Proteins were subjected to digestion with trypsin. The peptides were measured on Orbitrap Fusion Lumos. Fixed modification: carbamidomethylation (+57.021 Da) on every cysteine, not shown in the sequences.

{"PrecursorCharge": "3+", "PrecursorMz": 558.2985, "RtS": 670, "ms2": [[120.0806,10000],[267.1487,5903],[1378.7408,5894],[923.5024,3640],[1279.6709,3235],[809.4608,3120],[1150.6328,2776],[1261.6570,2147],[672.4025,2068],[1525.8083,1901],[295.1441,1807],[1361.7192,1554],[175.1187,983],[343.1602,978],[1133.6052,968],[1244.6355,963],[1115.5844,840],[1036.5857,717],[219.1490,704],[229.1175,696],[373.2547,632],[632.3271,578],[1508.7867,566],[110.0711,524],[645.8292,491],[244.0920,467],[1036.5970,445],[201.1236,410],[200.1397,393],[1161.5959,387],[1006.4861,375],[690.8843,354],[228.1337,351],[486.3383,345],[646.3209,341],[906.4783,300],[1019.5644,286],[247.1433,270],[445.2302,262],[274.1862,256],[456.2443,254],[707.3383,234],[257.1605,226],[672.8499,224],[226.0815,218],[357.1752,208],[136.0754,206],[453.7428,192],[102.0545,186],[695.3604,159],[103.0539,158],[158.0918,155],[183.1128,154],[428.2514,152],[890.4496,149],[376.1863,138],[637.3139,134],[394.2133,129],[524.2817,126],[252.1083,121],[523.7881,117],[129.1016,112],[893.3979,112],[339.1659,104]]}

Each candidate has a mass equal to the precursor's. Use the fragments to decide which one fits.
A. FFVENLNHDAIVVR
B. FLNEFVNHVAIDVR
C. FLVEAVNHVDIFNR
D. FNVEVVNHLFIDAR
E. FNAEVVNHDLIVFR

FFVENLNHDAIVVR, candidate A. Count the b and y ions that match: 14 for A, 6 for B, 2 for C, 2 for D and 2 for E.

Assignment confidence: firm, 99%
Fragment assignments: y1 = 175.1187; y2 = 274.1862; y3 = 373.2547; y4 = 486.3383; y6 = 672.4025; y7 = 809.4608; y8 = 923.5024; y9 = 1036.5857; y10 = 1150.6328; y11 = 1279.6709; y12 = 1378.7408; y13 = 1525.8083; b2 = 295.1441; b3 = 394.2133; y1-NH3 = 158.0918; y2-NH3 = 257.1605; y8-NH3 = 906.4783; y8-NH3++ = 453.7428; y9-NH3 = 1019.5644; y10-NH3 = 1133.6052; y11-H2O = 1261.6570; y12-NH3 = 1361.7192; y13-NH3 = 1508.7867; a2 = 267.1487; int. NL-CO = 200.1397; int. VE-CO = 201.1236; int. FV-CO = 219.1490; int. EN-H2O = 226.0815; int. NL = 228.1337; int. VE = 229.1175; int. EN = 244.0920; int. FV = 247.1433; int. NH = 252.1083; int. ENL-H2O = 339.1659; int. VEN = 343.1602; int. ENL = 357.1752; int. FVE = 376.1863; int. VENL = 456.2443; E immonium = 102.0545; H immonium = 110.0711; F immonium = 120.0806